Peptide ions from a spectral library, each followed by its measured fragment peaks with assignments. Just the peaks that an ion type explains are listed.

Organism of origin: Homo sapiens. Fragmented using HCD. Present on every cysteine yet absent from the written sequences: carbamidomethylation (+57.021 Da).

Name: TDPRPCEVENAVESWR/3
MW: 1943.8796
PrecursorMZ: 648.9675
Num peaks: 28
158.092 117 y1-NH3
159.091 99 W immonium
175.119 301 y1
189.087 302 a2
217.082 416 b2
254.161 281 int(PR)
344.171 61 y2-NH3
361.197 96 y2
428.683 91 b7^2
448.229 415 y3
470.234 82 b4
478.217 70 b8^2
511.243 78 int(PRPC)
559.259 76 y4-H2O
577.273 999 y4
640.286 737 int(PRPCE)
676.341 858 y5
739.356 414 int(PRPCEV)
747.379 367 y6
844.386 88 y7-NH3
855.895 94 y14-H2O^2
861.421 539 y7
864.908 617 y14^2
955.423 107 b8
972.446 70 y8-H2O
973.429 87 y8-NH3
990.462 252 y8
1084.477 138 b9
Probability: 0.99